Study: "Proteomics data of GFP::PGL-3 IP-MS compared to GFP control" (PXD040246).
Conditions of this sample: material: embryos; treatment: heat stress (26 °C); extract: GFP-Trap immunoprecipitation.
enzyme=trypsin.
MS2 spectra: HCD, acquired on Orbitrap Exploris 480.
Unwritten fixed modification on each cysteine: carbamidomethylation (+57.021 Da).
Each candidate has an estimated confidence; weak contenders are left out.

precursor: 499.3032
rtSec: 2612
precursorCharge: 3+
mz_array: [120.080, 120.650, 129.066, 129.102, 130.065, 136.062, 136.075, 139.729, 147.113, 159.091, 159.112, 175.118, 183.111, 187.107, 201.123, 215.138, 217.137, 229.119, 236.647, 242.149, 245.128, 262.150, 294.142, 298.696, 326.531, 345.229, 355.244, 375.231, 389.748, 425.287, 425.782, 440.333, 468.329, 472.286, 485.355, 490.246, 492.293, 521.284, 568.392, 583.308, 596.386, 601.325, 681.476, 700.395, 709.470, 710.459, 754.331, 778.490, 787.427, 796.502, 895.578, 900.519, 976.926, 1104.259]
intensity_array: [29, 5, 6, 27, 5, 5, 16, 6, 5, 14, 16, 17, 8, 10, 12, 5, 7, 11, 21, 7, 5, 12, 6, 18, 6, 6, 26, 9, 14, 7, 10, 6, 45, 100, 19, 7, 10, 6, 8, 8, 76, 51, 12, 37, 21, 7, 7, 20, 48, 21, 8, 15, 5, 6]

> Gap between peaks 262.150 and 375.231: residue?
Gap 113.081: leucine or isoleucine (L/I), residue mass 113.084.

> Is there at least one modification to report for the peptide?
No, there is none to report.

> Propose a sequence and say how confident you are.
RVVLQLSVEPLSR
Estimated probability: 99%
Next best: n/a

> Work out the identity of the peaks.
y4 at 472.286, b5 at 596.386, y5 at 601.325, y7 at 787.427, b4 at 468.329, y6 at 700.395, b2-NH3++ at 120.080, b3 at 355.244, y4++ at 236.647, b6 at 709.470, b7 at 796.502, b7-H2O at 778.490, b5++ at 298.696, y1 at 175.118, internal-SV-CO at 159.112, y8 at 900.519, b7-H2O++ at 389.748, internal-LS at 201.123, a6 at 681.476, y2 at 262.150, internal-VE at 229.119, internal-SV at 187.107, y3 at 375.231, b8 at 895.578, a5 at 568.392, internal-LS-H2O at 183.111, internal-LQ at 242.149, a4 at 440.333

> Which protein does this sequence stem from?
Vitellogenin-3 (vit-3, Q9N4J2), residues 1250 to 1262; number of other genes with the same peptide: 2.

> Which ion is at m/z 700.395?
Ion y6 is the peak at m/z 700.395: the last 6 residues (VEPLSR), charge 1+.

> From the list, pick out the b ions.
b3, b4, b5, b6, b7 and b8.